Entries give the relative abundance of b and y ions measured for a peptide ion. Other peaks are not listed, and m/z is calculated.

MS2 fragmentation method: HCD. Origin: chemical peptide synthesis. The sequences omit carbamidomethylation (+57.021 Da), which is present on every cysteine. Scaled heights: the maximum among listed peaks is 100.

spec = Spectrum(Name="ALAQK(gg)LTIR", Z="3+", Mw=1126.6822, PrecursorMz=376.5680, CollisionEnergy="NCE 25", ions={175.119: (32.0, "y1"), 185.128: (50.0, "b2"), 256.166: (8.0, "b3"), 288.203: (23.0, "y2"), 313.685: (4.0, "b5^2"), 372.740: (15.0, "y5^2"), 384.224: (5.0, "b4"), 389.251: (100.0, "y3"), 436.769: (11.0, "y6^2"), 472.288: (74.0, "y7^2"), 502.335: (70.0, "y4"), 528.830: (8.0, "y8^2"), 626.362: (7.0, "b5"), 744.473: (55.0, "y5"), 872.531: (8.0, "y6")})

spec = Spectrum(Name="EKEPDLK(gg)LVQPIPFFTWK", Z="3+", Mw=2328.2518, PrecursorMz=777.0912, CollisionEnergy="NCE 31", ions={147.113: (3.0, "y1"), 258.145: (8.0, "b2"), 333.192: (6.0, "y2"), 387.187: (24.0, "b3"), 413.218: (12.0, "y6^2"), 434.240: (9.0, "y3"), 477.748: (3.0, "b7^2"), 518.287: (4.0, "y8^2"), 534.290: (5.0, "b8^2"), 581.308: (9.0, "y4"), 582.316: (6.0, "y9^2"), 583.824: (5.0, "b9^2"), 599.267: (2.0, "b5"), 647.854: (6.0, "b10^2"), 696.380: (3.0, "b11^2"), 712.351: (7.0, "b6"), 728.377: (5.0, "y5"), 752.922: (3.0, "b12^2"), 809.461: (2.0, "y12^2"), 825.429: (100.0, "y6"), 923.517: (1.0, "y14^2"), 938.513: (8.0, "y7"), 954.489: (7.0, "b7"), 972.043: (8.0, "y15^2"), 1035.566: (82.0, "y8"), 1036.564: (46.0, "y16^2"), 1067.573: (8.0, "b8"), 1163.625: (10.0, "y9"), 1166.642: (9.0, "b9"), 1262.693: (6.0, "y10"), 1294.700: (6.0, "b10"), 1375.777: (3.0, "y11")})

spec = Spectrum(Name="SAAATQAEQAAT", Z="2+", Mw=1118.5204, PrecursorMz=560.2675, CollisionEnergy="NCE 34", ions={120.066: (60.0, "y1"), 159.076: (84.0, "b2"), 191.103: (27.0, "y2"), 230.114: (100.0, "b3"), 262.140: (1.0, "y3"), 301.151: (46.0, "b4"), 390.198: (3.0, "y4"), 402.198: (12.0, "b5"), 530.257: (12.0, "b6"), 601.294: (18.0, "b7"), 730.337: (13.0, "b8"), 858.395: (11.0, "b9"), 929.432: (8.0, "b10")})

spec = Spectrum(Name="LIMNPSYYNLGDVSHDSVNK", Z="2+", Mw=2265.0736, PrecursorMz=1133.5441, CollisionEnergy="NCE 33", ions={227.175: (100.0, "b2"), 261.156: (31.0, "y2"), 358.216: (17.0, "b3"), 447.256: (25.0, "y4"), 472.259: (13.0, "b4"), 562.283: (24.0, "y5"), 699.342: (20.0, "y6"), 786.374: (51.0, "y7"), 885.442: (39.0, "y8"), 897.918: (50.0, "y16^2"), 910.420: (6.0, "b16^2"), 1000.469: (18.0, "y9"), 1057.491: (71.0, "y10"), 1170.575: (24.0, "y11"), 1284.618: (36.0, "y12"), 1447.681: (30.0, "y13"), 1610.745: (7.0, "y14"), 1794.829: (6.0, "y16")})

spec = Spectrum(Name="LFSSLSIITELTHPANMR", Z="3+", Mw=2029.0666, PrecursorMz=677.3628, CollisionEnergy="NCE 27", ions={175.119: (3.0, "y1"), 261.160: (32.0, "b2"), 348.192: (6.0, "b3"), 548.308: (4.0, "b5"), 585.290: (12.0, "y10^2"), 588.292: (25.0, "y5"), 641.832: (16.0, "y11^2"), 698.374: (10.0, "y12^2"), 725.351: (10.0, "y6"), 741.890: (54.0, "y13^2"), 798.432: (10.0, "y14^2"), 826.399: (10.0, "y7"), 841.948: (16.0, "y15^2"), 885.464: (100.0, "y16^2"), 939.483: (5.0, "y8"), 958.999: (12.0, "y17^2"), 1068.526: (4.0, "y9"), 1169.573: (8.0, "y10"), 1282.657: (5.0, "y11")})

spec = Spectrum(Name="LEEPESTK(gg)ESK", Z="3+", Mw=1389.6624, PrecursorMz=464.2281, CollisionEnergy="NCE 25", ions={147.113: (7.0, "y1"), 234.145: (23.0, "y2"), 243.134: (65.0, "b2"), 303.166: (3.0, "y4^2"), 353.690: (7.0, "y5^2"), 363.187: (13.0, "y3"), 372.177: (22.0, "b3"), 397.206: (10.0, "y6^2"), 461.727: (2.0, "y7^2"), 469.229: (9.0, "b4"), 510.254: (100.0, "y8^2"), 574.775: (15.0, "y9^2"), 598.272: (11.0, "b5"), 605.325: (24.0, "y4"), 639.296: (20.0, "y10^2"), 685.304: (4.0, "b6"), 706.373: (18.0, "y5"), 786.352: (5.0, "b7"), 793.405: (30.0, "y6"), 922.448: (8.0, "y7"), 1019.500: (14.0, "y8")})